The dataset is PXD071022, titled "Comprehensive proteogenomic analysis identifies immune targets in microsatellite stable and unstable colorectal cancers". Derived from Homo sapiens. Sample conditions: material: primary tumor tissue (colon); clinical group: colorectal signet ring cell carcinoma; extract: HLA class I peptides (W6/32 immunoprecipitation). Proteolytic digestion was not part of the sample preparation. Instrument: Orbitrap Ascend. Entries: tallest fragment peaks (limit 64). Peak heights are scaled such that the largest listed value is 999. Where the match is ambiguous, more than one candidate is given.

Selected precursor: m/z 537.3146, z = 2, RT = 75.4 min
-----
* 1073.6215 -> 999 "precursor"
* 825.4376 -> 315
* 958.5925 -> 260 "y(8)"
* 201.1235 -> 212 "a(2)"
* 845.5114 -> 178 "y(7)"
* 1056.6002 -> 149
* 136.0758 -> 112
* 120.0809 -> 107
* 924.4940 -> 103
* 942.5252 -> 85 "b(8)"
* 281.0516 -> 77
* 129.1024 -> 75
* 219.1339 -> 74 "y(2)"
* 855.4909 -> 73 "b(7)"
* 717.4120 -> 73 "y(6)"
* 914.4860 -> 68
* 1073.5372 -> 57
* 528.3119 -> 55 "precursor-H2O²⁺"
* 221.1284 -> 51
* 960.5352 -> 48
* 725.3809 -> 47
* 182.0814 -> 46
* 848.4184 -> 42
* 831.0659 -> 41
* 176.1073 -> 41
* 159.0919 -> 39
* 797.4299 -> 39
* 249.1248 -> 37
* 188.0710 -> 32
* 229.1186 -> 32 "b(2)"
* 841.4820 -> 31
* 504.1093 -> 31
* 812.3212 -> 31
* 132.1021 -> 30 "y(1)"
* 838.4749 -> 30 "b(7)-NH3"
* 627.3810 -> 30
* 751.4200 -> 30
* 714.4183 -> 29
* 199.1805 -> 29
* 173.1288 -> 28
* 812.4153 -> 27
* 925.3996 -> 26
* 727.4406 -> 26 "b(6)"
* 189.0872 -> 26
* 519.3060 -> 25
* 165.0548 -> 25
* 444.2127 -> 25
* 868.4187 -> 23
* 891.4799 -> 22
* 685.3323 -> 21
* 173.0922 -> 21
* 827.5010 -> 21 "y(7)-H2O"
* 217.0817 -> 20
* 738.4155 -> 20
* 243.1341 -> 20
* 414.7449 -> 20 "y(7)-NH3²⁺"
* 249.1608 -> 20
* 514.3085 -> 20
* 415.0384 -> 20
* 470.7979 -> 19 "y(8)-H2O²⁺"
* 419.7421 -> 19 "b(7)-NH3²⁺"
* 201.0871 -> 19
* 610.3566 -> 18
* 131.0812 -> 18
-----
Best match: DIKKELQSL (confidence 98%)
Modified residues: none | Monoisotopic mass: 1072.6128 Da | Precursor mass error: +1.7 ppm | Cleavages seen: 6 of 8 | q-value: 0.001